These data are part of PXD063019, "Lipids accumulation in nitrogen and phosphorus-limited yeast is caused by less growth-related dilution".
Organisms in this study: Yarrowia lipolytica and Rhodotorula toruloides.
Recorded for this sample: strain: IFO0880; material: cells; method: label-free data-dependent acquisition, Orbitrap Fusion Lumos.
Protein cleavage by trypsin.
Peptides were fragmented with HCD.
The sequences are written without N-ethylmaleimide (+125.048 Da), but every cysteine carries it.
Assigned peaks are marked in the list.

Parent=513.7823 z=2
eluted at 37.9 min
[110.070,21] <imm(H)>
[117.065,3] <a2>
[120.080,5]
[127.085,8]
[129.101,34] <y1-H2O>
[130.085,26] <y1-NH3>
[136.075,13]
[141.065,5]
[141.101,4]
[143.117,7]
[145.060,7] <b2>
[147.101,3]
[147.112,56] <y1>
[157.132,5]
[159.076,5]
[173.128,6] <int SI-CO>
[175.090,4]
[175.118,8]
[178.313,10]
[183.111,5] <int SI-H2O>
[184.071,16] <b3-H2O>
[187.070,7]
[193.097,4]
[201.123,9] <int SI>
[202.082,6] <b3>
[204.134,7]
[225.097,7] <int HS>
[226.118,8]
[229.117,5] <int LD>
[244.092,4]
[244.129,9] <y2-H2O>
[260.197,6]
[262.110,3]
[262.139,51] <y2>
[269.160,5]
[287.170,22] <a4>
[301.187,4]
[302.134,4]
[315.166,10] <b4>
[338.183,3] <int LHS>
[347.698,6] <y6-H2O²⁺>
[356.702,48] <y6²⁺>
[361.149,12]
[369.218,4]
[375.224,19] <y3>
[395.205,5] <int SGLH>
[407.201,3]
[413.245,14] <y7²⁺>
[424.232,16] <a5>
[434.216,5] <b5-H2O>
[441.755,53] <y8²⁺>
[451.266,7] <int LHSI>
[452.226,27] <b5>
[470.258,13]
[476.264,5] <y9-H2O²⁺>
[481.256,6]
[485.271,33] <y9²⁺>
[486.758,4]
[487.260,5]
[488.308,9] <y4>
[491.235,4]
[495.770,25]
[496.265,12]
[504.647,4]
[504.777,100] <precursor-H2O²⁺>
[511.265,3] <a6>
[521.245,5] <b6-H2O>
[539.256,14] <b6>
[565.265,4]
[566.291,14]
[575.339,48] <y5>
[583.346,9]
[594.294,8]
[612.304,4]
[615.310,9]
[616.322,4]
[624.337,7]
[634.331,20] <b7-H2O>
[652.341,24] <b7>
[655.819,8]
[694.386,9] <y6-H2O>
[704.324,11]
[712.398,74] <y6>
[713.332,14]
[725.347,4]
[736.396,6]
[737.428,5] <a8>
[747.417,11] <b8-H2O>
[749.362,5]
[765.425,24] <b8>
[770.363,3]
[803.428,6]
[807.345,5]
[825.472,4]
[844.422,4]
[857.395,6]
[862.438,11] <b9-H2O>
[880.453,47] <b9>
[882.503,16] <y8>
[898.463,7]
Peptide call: GSGLHSILDK (prob. 0.99)
Modified residues: none; Theoretical neutral mass: 1025.5506 Da; Share of listed intensity explained: 72%; Backbone bonds with an ion: 9 of 9; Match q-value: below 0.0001